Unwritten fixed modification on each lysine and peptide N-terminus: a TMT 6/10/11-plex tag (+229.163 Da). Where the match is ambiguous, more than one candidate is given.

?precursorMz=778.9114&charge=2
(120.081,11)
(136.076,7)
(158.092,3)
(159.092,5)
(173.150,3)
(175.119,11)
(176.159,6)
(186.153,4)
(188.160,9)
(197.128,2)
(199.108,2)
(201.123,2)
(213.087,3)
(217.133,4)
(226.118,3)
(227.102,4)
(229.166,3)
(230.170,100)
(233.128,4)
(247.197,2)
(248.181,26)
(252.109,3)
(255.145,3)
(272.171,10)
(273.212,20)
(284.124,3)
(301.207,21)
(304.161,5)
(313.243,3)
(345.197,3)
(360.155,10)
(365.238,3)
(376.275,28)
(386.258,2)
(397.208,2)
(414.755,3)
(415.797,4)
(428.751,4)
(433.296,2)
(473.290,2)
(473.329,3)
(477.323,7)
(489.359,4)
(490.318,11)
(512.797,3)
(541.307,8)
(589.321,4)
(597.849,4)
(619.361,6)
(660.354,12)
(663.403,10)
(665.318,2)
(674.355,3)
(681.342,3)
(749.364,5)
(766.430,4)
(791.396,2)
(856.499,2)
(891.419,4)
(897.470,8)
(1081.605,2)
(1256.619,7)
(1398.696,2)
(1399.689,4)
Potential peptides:
  APFDMFENK | 99%
Calculated mass: 1555.8110 Da | Error: -1.8 ppm | Matched intensity: 52% | Precursor neutral mass: 1555.808 Da | Order not fixed by the main ion series: P2-D4
Peak identities: 120.081: immonium F; 230.170: tag ion; 273.212: a(1)+; 301.207: b(1)+; 360.155: internal PFD; 376.275: y(1)+; 473.290: y(2)-NH3+; 490.318: y(2)+; 619.361: y(3)+; 660.354: b(4)+; 766.430: y(4)+; 791.396: b(5)+; 897.470: y(5)+; 1256.619: y(8)+

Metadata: The sample derives from Haliotis discus hannai. Experimental condition: run type: fraction series; material: cerebral ganglion; time of day: 00:00 (group D) and 12:00 (group L) mixed in TMT set. Cleavage enzyme: trypsin. Fragmentation by HCD; spectra measured on LTQ FT.